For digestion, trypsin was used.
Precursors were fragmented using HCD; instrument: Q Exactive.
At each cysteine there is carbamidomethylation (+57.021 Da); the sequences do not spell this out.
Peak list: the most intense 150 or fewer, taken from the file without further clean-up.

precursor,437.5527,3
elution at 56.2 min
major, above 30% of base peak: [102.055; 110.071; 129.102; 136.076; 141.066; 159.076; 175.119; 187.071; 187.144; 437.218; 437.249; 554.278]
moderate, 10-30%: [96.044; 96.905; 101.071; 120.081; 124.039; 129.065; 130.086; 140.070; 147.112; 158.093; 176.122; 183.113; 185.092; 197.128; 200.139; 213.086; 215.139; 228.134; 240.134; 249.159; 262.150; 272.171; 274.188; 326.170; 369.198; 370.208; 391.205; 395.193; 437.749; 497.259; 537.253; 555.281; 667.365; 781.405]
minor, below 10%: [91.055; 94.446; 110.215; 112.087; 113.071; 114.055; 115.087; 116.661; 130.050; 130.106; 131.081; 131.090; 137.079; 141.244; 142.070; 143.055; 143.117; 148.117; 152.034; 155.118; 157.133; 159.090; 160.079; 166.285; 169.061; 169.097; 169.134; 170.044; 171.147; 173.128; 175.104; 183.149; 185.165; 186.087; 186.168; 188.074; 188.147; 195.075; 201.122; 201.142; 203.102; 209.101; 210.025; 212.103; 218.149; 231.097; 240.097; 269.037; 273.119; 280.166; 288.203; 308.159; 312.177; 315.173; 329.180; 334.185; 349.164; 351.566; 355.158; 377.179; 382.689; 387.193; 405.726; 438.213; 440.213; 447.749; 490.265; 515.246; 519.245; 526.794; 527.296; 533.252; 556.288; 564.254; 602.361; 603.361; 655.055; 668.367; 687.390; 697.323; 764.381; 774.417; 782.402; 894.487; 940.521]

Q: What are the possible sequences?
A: GEETLNLGQGHR (confidence 99%)

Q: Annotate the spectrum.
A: 159.076 = a2+, 175.119 = y1+, 554.278 = y5+, 187.071 = b2+, 102.055 = immonium E, 110.071 = immonium H, 781.405 = y7+, 667.365 = y6+, 369.198 = y3+, 497.259 = y4+, 555.281 = y5+ M+1, 101.071 = immonium Q, 158.093 = y1-NH3+, 537.253 = y5-NH3+, 391.205 = y7++, 176.122 = y1+ M+1, 782.402 = y7+ M+1, 169.061 = b2-H2O+, 668.367 = y6+ M+1, 312.177 = y2+, 329.180 = internal TLN, 447.749 = y8++, 894.487 = y8+, 764.381 = y7-NH3+, 334.185 = y6++, 188.074 = b2+ M+1, 112.087 = immonium R-NH3, 382.689 = y7-NH3++, 160.079 = a2+ M+1, 556.288 = y5+ M+2